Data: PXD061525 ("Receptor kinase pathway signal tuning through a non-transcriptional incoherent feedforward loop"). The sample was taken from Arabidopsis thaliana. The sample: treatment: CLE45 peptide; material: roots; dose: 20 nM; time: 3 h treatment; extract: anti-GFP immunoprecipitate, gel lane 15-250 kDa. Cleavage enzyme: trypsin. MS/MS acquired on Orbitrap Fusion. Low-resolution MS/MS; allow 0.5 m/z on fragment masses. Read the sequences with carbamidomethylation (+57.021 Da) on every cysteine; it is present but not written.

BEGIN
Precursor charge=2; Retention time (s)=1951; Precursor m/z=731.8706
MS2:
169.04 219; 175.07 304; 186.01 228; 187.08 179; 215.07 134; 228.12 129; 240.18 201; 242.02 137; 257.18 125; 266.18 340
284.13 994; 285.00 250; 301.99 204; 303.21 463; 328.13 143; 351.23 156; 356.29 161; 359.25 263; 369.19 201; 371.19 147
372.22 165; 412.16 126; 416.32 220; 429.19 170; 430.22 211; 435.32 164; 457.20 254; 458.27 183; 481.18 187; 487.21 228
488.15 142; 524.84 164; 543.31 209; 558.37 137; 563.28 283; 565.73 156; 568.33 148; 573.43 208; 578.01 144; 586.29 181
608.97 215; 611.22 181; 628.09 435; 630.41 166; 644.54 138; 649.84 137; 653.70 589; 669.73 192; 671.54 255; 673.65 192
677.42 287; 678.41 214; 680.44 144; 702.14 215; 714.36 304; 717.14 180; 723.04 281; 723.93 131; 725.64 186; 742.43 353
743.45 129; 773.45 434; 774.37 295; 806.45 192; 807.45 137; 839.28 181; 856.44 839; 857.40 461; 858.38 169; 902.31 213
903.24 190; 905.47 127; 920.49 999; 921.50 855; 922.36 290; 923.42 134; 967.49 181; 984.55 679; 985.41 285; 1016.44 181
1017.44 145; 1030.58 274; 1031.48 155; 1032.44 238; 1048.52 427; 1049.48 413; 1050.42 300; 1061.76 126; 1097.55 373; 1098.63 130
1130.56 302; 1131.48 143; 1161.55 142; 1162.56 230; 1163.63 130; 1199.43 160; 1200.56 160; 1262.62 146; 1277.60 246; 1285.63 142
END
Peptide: LSTLQNENQM(+15.99)LR (near certain, 99%)
Modified residues: oxidation on M10 | Molecular formula: C59H103N19O22S | Precursor mass error: +1.4 ppm | Order not fixed by the main ion series: L1-S2, M10-L11
Fragment assignments:
175.07 y1
284.13 b3-H2O
435.32 y3
524.84 y8^2+
543.31 b5
563.28 y4
677.42 y5
723.04 precursor-H2O^2+
806.45 y6
920.49 y7
1048.52 y8
1161.55 y9
1262.62 y10